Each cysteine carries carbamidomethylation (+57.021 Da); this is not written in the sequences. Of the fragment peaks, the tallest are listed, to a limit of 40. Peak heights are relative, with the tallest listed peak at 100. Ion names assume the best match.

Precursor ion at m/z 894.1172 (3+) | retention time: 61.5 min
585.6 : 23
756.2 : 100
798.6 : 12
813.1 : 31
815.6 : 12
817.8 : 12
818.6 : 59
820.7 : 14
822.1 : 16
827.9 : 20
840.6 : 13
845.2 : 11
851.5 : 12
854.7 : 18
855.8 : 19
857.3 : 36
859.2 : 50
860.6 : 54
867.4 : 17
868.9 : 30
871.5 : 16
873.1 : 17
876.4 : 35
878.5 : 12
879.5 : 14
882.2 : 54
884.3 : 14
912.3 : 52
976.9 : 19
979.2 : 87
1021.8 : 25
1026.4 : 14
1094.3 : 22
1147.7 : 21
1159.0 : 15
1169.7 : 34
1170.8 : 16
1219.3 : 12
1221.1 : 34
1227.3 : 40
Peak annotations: nothing assigned
Candidate peptides: no reliable match

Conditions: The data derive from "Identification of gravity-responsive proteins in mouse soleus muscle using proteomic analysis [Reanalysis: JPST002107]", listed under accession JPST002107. The sample was obtained from Mus musculus. The enzyme used for digestion was trypsin. The fragmentation method was CID, and the measurements were made on LTQ Orbitrap Elite. Fragment masses are of low resolution, good to about 0.5 m/z.